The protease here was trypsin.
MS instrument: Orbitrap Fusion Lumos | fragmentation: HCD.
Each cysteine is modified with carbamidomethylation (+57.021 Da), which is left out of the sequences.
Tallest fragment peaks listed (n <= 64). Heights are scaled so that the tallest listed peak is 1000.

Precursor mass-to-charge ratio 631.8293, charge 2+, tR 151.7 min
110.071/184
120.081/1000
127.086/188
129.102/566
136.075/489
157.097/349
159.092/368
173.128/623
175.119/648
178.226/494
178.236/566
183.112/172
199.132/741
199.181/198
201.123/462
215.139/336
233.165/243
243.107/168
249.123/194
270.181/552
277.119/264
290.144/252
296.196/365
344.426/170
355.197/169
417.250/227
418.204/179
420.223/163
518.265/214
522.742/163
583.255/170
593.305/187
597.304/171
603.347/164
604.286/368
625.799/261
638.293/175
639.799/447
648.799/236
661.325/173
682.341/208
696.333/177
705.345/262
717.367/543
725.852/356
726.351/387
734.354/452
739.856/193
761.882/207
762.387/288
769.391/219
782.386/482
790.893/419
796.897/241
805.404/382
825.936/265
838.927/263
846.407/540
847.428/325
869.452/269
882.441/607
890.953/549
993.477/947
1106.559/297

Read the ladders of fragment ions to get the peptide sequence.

The precursor sits at m/z 631.8293 with charge 2+, so the neutral mass is 1261.644 Da.

y ions read from the C-terminal end; the starting point is water plus a proton (19.018):
y1 175.119: +156.101 = R
y2 290.144: +115.025 = D
y3 418.204: +128.060 = Q
y4 604.286: +186.082 = W
y5 717.367: +113.081 = L/I
y6 846.407: +129.040 = E
y7 993.477: +147.070 = F
y8 1106.559: +113.082 = L/I
Delta (MH+ - last y): 156.09 = a mass that would fit R, or G + V

The b-ion series, read from the N-terminus, with a start of 1.007 (one proton):
b 157.097: +156.090 = a mass that would fit R, or G + V
b 270.181: +113.084 = L/I
b 417.250: +147.069 = F

The steps fix {156.090}LFELWQDR, where a mass stands for residues that they leave open. Read L as L or I.

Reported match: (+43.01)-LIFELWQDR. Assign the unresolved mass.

156.090 = (+43.01)-L (calculated 156.090)
The peptide's calculated mass is 1261.646 Da.

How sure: strong
Ions assigned:
F immonium 120.081
a1 129.102
b1 157.097
W immonium 159.092
y1 175.119
b2 270.181
y2 290.144
b3 417.250
y3 418.204
y4 604.286
y5 717.367
y6 846.407
y7 993.477
y8 1106.559